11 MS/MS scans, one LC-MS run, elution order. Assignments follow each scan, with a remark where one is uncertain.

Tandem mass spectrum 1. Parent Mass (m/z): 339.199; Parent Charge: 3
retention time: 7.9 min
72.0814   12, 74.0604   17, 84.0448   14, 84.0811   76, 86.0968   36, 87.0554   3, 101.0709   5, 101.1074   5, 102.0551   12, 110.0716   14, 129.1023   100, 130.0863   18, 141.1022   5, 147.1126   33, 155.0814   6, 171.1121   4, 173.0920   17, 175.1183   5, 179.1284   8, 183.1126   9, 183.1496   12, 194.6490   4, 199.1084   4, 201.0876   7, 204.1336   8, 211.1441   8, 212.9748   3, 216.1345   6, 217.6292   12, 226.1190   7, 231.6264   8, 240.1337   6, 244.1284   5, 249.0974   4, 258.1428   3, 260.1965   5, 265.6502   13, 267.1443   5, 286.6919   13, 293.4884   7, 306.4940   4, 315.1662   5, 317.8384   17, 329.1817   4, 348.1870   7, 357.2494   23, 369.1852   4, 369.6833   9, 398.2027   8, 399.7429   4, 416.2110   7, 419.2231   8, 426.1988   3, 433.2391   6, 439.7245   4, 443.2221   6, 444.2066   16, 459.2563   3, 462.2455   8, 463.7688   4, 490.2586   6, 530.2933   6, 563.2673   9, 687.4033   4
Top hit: AEKDSKPIK 99%
Calculated mass: 1014.5710 Da; Share of listed intensity explained: 60%; Protein match: Threonine--tRNA ligase 1, cytoplasmic (TARS1, Q3ZBV8); Residues whose order the peaks leave open: A1-E2, S5-K6
Identified fragments: 74.0604 = y1^2, 84.0448 = imm(E-H2O), 84.0811 = imm(K-NH3), 86.0968 = imm(L/I), 101.1074 = imm(K), 102.0551 = imm(E), 129.1023 = y1-H2O, 130.0863 = y1-NH3, 147.1126 = y1, 173.0920 = a2, 179.1284 = y3^2, 201.0876 = b2, 260.1965 = y2, 286.6919 = y5^2, 329.1817 = b3, 357.2494 = y3, 399.7429 = y7-NH3^2, 416.2110 = a4, 426.1988 = b4-H2O, 444.2066 = b4, 459.2563 = int. KDSK, 463.7688 = y8-H2O^2, 687.4033 = y6

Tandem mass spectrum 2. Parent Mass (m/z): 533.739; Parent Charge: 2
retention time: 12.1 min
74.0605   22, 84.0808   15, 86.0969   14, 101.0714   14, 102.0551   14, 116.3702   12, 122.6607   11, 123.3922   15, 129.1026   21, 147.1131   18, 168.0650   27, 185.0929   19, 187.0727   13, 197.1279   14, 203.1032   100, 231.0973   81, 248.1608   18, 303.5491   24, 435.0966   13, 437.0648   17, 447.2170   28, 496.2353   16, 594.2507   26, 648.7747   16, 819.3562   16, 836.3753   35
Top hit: TEEIM(ox)NEGK 99%
Calculated mass: 1065.4648 Da; Share of listed intensity explained: 63%; Protein match: Acyl-coenzyme A diphosphatase NUDT19 (NUDT19, A0A3Q1M899); Residues whose order the peaks leave open: T1-E2, E3-I4, N6-G8
Identified fragments: 74.0605 = a1, 84.0808 = imm(K-NH3), 86.0969 = imm(L/I), 102.0551 = imm(E), 129.1026 = y1-H2O, 147.1131 = y1, 203.1032 = a2, 231.0973 = b2, 447.2170 = y4, 594.2507 = y5, 819.3562 = y7-NH3, 836.3753 = y7

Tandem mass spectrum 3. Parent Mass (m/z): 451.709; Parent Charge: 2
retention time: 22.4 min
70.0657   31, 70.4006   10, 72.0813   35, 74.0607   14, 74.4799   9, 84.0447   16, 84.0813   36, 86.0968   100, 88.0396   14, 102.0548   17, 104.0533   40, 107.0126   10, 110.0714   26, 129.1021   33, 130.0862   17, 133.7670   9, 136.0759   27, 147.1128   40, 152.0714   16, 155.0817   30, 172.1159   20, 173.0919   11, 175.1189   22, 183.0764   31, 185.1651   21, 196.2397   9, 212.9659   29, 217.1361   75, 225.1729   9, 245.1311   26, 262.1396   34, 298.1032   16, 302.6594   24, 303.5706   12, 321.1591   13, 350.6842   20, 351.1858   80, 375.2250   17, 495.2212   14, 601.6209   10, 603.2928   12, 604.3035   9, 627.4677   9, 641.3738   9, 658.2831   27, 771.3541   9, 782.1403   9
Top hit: MLYSSC(pam)K 90%
Calculated mass: 901.4038 Da; Share of listed intensity explained: 41%; Residues whose order the peaks leave open: M1-L2, Y3-S4
Identified fragments: 84.0813 = imm(K-NH3), 86.0968 = imm(L/I), 104.0533 = imm(M), 129.1021 = y1-H2O, 130.0862 = y1-NH3, 136.0759 = imm(Y), 147.1128 = y1, 217.1361 = a2, 245.1311 = b2, 321.1591 = y2, 495.2212 = b4, 658.2831 = y5

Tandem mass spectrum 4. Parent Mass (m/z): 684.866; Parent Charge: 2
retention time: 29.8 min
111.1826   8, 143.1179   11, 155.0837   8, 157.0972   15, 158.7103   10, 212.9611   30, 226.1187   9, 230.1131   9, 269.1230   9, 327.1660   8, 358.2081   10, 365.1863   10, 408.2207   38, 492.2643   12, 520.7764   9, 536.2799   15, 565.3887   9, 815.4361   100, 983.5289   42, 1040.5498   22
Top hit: VGATGPAPGTGSGALR 90%
Calculated mass: 1367.7157 Da; Share of listed intensity explained: 72%; Protein match: E3 ubiquitin-protein ligase HECTD3 (HECTD3, F1MJS5); Residues whose order the peaks leave open: V1-G2, A3-T4, P6-A7, P8-R16
Identified fragments: 157.0972 = b2, 226.1187 = int. GPA, 230.1131 = int. GAT, 327.1660 = int. ATGP, 408.2207 = y9^2, 492.2643 = y11^2, 520.7764 = y12^2, 536.2799 = b7-H2O, 815.4361 = y9, 983.5289 = y11, 1040.5498 = y12

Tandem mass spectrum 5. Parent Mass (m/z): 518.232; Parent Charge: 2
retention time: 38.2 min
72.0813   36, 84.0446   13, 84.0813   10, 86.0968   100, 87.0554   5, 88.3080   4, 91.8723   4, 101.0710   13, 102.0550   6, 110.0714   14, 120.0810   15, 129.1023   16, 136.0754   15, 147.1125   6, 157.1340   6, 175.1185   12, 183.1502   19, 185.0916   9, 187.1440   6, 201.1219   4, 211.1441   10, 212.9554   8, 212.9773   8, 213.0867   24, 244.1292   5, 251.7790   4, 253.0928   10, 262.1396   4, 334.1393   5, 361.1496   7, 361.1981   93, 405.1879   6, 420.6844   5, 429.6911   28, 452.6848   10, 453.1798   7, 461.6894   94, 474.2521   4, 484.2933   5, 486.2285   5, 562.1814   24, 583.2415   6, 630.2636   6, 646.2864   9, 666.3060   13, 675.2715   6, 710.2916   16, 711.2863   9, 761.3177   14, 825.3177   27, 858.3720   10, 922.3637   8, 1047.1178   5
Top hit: LPDSM(ox)DWR 99%
Calculated mass: 1034.4491 Da; Share of listed intensity explained: 64%; Protein match: Cathepsin S (CTSS, P25326); Residues whose order the peaks leave open: S4-D6
Identified fragments: 86.0968 = imm(L/I), 175.1185 = y1, 183.1502 = a2, 185.0916 = int. PD-CO, 211.1441 = b2, 213.0867 = int. PD, 361.1981 = y2, 429.6911 = y7-CH4SO^2, 452.6848 = y7-H2O^2, 453.1798 = y7-NH3^2, 461.6894 = y7^2, 486.2285 = prec-CH4SO^2, 562.1814 = int. PDSM(ox)D, 675.2715 = b6, 710.2916 = y5, 761.3177 = y6-CH4SO, 825.3177 = y6, 858.3720 = y7-CH4SO, 922.3637 = y7

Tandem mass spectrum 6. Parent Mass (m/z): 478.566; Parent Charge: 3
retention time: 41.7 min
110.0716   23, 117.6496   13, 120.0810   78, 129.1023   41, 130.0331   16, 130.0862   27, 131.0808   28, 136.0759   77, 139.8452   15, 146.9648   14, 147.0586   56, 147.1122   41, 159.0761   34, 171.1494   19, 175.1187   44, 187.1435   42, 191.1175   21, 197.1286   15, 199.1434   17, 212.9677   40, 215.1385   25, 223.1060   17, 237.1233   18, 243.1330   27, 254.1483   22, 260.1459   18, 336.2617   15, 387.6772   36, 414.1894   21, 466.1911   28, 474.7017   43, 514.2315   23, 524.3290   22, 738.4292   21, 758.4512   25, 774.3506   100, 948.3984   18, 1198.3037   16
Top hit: GTLTLC(pam)PYHSDR 90%
Calculated mass: 1432.6769 Da; Share of listed intensity explained: 48%; Protein match: 26S proteasome non-ATPase regulatory subunit 2 (PSMD2, P56701); Residues whose order the peaks leave open: G1-T2, L3-L5, P7-Y8, H9-D11
Identified fragments: 110.0716 = imm(H), 131.0808 = a2, 136.0759 = imm(Y), 159.0761 = b2, 175.1187 = y1, 187.1435 = int. TL-CO, 197.1286 = int. TL-H2O, 215.1385 = int. TL, 254.1483 = b3-H2O, 387.6772 = y6^2, 466.1911 = y7-NH3^2, 474.7017 = y7^2, 514.2315 = y4, 774.3506 = y6, 948.3984 = y7

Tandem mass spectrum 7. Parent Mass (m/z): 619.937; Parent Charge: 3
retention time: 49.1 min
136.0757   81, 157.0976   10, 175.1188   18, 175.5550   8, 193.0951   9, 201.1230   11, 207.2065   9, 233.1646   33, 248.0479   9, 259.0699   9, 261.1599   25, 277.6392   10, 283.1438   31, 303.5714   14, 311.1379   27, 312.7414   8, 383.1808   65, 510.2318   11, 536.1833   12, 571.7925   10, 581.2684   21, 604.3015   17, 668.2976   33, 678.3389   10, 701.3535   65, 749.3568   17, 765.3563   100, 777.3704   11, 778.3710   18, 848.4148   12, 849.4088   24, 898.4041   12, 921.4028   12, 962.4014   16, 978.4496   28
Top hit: YFVQGM(ox)GYMPSASM(ox)TR 75%; YFVQGMGYM(ox)PSASM(ox)TR 15%
Protein match: Protein NDRG1 (NDRG1, Q3SYX0)
Identified fragments (first sequence): 136.0757 = imm(Y), 175.1188 = y1, 283.1438 = a2, 311.1379 = b2, 383.1808 = y7^2, 510.2318 = y4, 581.2684 = y5, 604.3015 = y6-CH4SO, 668.2976 = y6, 701.3535 = y7-CH4SO, 765.3563 = y7, 898.4041 = b8-CH4SO, 962.4014 = b8

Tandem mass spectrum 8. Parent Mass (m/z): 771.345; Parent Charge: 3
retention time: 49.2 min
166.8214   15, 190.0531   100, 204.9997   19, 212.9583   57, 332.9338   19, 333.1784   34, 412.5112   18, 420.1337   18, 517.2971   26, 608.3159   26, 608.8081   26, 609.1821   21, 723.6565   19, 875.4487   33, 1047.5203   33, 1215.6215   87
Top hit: (ac)-M(ox)MC(pam)GGTSATQPATAETQAIADK 75%; (ac)-MM(ox)C(pam)GGTSATQPATAETQAIADK 15%
Identified fragments (first sequence): 190.0531 = b1, 333.1784 = y3, 420.1337 = int. MC(pam)GG, 517.2971 = y5, 608.3159 = y12^2, 609.1821 = b5, 875.4487 = y8, 1047.5203 = y10, 1215.6215 = y12

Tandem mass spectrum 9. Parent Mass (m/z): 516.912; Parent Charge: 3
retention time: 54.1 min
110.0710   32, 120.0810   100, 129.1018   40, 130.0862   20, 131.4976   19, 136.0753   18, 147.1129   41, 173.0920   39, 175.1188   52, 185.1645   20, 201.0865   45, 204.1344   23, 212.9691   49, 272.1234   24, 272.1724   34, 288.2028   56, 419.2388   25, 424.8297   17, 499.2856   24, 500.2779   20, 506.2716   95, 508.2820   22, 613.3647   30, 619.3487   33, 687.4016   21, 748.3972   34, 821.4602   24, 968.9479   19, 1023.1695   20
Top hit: AEAEAASEVWC(pam)RR 90%
Calculated mass: 1547.7151 Da; Share of listed intensity explained: 16%; Protein match: ArfGAP with FG repeats 2 (AGFG2, A0A3Q1M883); Residues whose order the peaks leave open: A1-E2, E4-R12
Identified fragments: 173.0920 = a2, 175.1188 = y1, 201.0865 = b2, 272.1234 = b3

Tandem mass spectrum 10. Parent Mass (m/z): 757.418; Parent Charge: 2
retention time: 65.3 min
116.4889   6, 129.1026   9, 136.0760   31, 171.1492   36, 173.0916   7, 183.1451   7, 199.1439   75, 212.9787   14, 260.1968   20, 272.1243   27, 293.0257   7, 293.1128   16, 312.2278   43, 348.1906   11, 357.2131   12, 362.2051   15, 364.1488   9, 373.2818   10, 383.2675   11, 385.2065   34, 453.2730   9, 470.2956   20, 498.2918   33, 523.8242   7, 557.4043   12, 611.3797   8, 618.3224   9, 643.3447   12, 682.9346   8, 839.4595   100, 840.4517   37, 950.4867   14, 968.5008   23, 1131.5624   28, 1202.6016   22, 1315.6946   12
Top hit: VVLNTEVMAPEAIK 60%
Identified fragments: 129.1026 = y1-H2O, 171.1492 = a2, 199.1439 = b2, 260.1968 = y2, 312.2278 = b3, 1202.6016 = y11, 1315.6946 = y12

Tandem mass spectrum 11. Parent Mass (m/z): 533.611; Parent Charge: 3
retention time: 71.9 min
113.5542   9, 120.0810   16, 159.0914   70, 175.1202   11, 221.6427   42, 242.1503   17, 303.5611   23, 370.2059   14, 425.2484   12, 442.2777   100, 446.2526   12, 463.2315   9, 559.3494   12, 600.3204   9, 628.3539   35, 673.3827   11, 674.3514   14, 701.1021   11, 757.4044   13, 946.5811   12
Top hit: QLETELGAEWPGLR 90%
Calculated mass: 1597.8100 Da; Share of listed intensity explained: 66%; Protein match: Sepiapterin reductase (SPR, Q17QK8); Residues whose order the peaks leave open: Q1-L2, E3-A8, P11-L13
Identified fragments: 159.0914 = imm(W), 175.1202 = y1, 221.6427 = y4^2, 242.1503 = b2, 425.2484 = y4-NH3, 442.2777 = y4, 628.3539 = y5, 757.4044 = y6

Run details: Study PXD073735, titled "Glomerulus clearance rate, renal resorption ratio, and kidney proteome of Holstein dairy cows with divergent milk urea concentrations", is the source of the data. Source organism: Bos taurus. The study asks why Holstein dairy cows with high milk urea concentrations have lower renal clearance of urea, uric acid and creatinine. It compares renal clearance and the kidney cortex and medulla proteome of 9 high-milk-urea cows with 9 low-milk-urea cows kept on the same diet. Experimental condition: strain: German Holstein; material: kidney cortex and medulla; medium: total mixed ration, 15% crude protein. The sample was digested using trypsin. Note that the instrument was Q Exactive HF.